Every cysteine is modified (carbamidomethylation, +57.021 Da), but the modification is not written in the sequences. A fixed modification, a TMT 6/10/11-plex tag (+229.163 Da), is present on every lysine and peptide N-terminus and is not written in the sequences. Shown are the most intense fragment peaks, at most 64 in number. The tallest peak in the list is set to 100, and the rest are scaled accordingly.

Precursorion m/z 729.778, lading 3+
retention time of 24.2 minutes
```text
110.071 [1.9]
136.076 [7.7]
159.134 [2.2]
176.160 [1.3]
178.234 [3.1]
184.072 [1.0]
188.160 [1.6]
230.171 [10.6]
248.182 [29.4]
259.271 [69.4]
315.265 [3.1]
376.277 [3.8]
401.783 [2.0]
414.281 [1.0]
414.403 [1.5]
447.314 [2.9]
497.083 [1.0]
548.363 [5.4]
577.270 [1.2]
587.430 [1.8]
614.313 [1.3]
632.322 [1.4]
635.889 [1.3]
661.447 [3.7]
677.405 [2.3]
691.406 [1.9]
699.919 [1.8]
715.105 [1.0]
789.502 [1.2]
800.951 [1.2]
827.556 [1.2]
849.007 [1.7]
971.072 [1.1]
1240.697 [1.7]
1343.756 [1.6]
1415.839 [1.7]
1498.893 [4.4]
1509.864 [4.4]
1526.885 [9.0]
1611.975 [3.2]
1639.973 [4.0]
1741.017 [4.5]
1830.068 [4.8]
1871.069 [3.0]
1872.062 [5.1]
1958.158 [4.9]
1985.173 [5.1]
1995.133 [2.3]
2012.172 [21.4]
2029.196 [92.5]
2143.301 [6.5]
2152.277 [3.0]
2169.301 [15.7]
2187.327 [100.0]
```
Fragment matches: 230.171 is intact tag, 376.277 is y1, 414.281 is b3-NH3++, 447.314 is y2, 548.363 is y3, 587.430 is b1, 635.889 is b8++, 661.447 is y4, 691.406 is b9-NH3++, 699.919 is b9++, 789.502 is y5, 800.951 is y13++, 827.556 is b3-NH3, 1343.756 is y11, 1498.893 is a10, 1509.864 is b10-NH3, 1526.885 is b10, 1611.975 is a11, 1639.973 is b11, 1741.017 is b12, 2187.327 is prec
Proposed peptides:
1) KTRPQGSGQQLTAK (confidence 0.90)
Formula: C86[13C]12H170N25[15N]3O27
Monoisotopic mass: 2186.3104 Da
Bond coverage: 8 of 13
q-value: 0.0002
Protein match: Coproporphyrinogen III oxidase (cgoX, P32397)
Location: 209-222
Taxon: Bacillus subtilis
Measured neutral mass: 2186.312 Da

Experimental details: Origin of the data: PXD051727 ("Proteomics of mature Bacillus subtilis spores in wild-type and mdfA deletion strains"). The sample comes from Bacillus subtilis PY79. Sample details: strain: PY79; material: mature spores; extract: high pH reversed-phase peptide fraction; fraction: 8. The protease here was trypsin. Data were collected on Orbitrap Fusion.